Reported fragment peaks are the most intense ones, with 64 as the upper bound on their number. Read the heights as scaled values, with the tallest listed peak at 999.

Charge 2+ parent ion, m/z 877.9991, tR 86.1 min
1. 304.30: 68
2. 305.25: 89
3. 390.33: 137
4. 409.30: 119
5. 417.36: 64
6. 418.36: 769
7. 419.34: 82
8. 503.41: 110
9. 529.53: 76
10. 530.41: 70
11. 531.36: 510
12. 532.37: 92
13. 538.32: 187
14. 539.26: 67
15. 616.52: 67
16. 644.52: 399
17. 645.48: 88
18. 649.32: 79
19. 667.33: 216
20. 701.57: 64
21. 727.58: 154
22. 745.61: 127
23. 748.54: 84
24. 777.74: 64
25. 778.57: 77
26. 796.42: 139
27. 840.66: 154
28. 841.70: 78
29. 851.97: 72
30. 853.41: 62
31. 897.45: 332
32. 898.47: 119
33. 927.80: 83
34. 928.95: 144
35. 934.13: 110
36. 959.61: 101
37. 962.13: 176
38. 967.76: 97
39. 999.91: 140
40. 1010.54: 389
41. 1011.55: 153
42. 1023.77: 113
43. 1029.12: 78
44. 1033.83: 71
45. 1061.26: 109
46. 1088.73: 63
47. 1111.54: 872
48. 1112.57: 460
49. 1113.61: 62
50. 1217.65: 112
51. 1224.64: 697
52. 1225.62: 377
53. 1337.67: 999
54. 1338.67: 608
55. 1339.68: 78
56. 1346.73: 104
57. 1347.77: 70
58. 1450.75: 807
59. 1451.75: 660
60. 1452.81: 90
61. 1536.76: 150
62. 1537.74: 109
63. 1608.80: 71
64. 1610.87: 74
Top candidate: [+304.2054]-LLLTLTEEEFSR, 90%
Mods: an iTRAQ 8-plex tag on the N-terminus
Precursor mass error: +3.9 ppm
Share of listed intensity explained: 69%
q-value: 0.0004
From protein: Bifunctional apoptosis regulator (Bfar, Q5PQN2)
Observed mass: 1753.984 Da
Order not fixed by the main ion series: F10-R12
Assigned peaks:
a1: 390.33
y3: 409.30
b1: 418.36
b1 iso1: 419.34
a2: 503.41
b2: 531.36
b2 iso1: 532.37
y4: 538.32
y4 iso1: 539.26
a3: 616.52
b3: 644.52
b3 iso1: 645.48
y5-H2O: 649.32
y5: 667.33
b4-H2O: 727.58
b4: 745.61
y6: 796.42
b5-H2O: 840.66
b5-H2O iso1: 841.70
y7: 897.45
y7 iso1: 898.47
b6: 959.61
y8: 1010.54
y8 iso1: 1011.55
b7: 1088.73
y9: 1111.54
y9 iso1: 1112.57
b8: 1217.65
y10: 1224.64
y10 iso1: 1225.62
y11: 1337.67
y11 iso1: 1338.67
b9: 1346.73
b9 iso1: 1347.77

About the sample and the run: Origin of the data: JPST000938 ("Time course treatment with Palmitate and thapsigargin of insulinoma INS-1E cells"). Material from Rattus rattus was analysed. Sample conditions: material: INS-1E insulinoma cells; strain: INS-1E. The proteins underwent trypsin digestion. Run on LTQ Orbitrap Velos, fragmented with CID. Expect fragment mass errors of up to 0.5 m/z.